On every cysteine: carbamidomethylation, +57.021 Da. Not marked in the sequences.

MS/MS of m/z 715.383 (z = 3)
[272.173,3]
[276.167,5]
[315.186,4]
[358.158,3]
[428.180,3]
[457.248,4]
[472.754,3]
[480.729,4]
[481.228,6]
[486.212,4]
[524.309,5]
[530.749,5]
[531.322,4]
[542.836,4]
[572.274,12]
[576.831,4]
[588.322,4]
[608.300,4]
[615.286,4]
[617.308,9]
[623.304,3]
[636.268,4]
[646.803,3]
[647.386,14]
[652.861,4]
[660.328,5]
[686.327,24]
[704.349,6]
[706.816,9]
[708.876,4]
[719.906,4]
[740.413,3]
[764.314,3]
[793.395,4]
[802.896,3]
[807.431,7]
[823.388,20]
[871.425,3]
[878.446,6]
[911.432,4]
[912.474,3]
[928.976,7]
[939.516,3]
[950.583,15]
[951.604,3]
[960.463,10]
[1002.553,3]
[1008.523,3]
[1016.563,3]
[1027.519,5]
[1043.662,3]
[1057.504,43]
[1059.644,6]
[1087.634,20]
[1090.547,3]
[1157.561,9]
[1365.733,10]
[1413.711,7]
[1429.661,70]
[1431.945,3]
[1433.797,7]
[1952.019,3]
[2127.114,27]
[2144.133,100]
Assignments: 660.328 = y6, 823.388 = y7 +Y, 960.463 = y8 +H, 480.729 = y8²⁺, 1057.504 = y9 +P, 704.349 = y12²⁺ +VNH, 950.583 = b9, 1087.634 = b10 +H, 807.431 = b14²⁺, 928.976 = b17²⁺ +DAG, 793.395 = y14-H2O²⁺, 524.309 = b5-NH3, 652.861 = b12-NH3²⁺, 1952.019 = b18-H2O, 1059.644 = a10, 2144.133 = parent
Interpretation: LSALRPVVNHPHYEDAGLR [90%]
Modifications: none
Elemental formula: C95H150N30O27
Calculated monoisotopic mass: 2143.1287 Da
Organism: Mus musculus
Stretches of unproven order: L1-V7, V8-N9, D15-G17, L18-R19

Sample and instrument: Organism(s): Mus musculus. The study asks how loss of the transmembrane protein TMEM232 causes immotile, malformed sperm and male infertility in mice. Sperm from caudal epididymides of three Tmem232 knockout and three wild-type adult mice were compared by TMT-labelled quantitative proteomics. Conditions of this sample: material: sperm from caudal epididymis; time: 8 weeks old; multiplexed genotypes: Tmem232 knockout and wild type. The proteins underwent trypsin digestion. MS/MS acquired on timsTOF Pro. Charge deconvolution was applied to those fragments whose charge was readable.